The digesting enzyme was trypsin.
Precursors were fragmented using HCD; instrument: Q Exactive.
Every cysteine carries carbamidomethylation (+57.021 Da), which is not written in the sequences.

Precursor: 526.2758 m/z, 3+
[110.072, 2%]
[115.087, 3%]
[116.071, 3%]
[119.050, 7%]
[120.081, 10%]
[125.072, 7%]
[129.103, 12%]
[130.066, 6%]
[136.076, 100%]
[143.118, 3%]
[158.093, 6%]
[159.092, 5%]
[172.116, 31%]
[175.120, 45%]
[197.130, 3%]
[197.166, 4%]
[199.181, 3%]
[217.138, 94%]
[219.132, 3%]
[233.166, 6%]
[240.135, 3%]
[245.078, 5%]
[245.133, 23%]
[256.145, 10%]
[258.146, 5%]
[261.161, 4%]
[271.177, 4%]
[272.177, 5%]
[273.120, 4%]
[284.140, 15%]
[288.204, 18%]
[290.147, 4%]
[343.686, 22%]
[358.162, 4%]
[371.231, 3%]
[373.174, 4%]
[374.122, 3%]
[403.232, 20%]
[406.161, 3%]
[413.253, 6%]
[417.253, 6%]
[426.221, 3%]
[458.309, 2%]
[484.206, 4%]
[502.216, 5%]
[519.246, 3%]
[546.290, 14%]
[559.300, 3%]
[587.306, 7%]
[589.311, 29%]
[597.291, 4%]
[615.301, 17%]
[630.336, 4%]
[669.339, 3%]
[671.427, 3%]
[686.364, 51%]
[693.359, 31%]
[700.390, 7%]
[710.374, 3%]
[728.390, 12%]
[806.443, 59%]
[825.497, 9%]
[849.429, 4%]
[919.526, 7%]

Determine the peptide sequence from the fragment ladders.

At charge 3+, a precursor m/z of 526.2758 gives a neutral mass of 1575.806 Da.

y series from the C-terminal end, starting value H2O + H+ (19.018):
y1 175.120: +156.102 = R
y2 290.147: +115.027 = D
y3 403.232: +113.085 = L/I
y4 589.311: +186.079 = W
y5 686.364: +97.053 = P
y6 849.429: +163.065 = Y
Mass difference, last y ion to MH+: 727.38 = a stretch that the mass alone does not identify

Starting from a proton (1.007), the b series reads from the N-terminus:
b2 258.146: +257.139 = a gap consistent with E + K, or R + T
b3 373.174: +115.028 = D
b4 502.216: +129.042 = E
b5 615.301: +113.085 = L/I
b6 728.390: +113.089 = L/I

These singly charged ions give only part of the sequence: [257.139]DELLYPWLDR. Mass does not tell L from I, so L stands for either.

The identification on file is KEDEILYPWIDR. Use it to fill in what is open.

257.139 = KE (calculated 257.138)
Total: 1575.793 Da calculated, 1575.806 Da from the precursor.

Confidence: confident, 99%
Peak identities: 136.076: imm(Y); 158.093: y1-NH3; 159.092: imm(W); 175.120: y1; 240.135: b2-H2O; 245.078: ED internal; 256.145: PW-CO internal; 258.146: b2; 273.120: y2-NH3; 284.140: PW internal; 290.147: y2; 343.686: y5²⁺; 358.162: DEI internal; 373.174: b3; 374.122: EDE internal; 403.232: y3; 484.206: b4-H2O; 502.216: b4; 587.306: a5; 589.311: y4; 597.291: b5-H2O; 615.301: b5; 669.339: y5-NH3; 686.364: y5; 700.390: a6; 710.374: b6-H2O; 728.390: b6; 849.429: y6